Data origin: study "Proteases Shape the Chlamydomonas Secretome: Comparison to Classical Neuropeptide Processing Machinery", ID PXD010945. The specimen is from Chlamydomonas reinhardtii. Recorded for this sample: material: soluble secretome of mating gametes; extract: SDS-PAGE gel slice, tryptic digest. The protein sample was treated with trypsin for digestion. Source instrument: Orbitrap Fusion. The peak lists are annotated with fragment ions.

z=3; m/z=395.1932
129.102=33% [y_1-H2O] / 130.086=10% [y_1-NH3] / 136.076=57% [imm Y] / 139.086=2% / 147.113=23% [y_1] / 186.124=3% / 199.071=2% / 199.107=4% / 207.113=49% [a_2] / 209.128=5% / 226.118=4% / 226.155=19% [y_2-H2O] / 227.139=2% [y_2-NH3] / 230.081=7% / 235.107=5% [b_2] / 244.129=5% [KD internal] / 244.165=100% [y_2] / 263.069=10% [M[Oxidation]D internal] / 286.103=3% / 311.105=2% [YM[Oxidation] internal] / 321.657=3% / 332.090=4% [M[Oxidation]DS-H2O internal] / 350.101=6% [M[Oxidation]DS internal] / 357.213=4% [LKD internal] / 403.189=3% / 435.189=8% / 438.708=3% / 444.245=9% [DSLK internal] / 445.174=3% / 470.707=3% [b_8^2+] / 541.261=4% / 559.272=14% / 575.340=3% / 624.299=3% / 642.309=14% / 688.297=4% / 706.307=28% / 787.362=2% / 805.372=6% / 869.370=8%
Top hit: AYM[Oxidation]DSLKDPK
ID confidence: probable, 90%
Precursor error: -1.1 ppm | Explained intensity: 72% | Source protein: fructose-bisphosphatase (CHLRE_12g510650v5, A8IKQ0) | Measured neutral mass: 1182.558 Da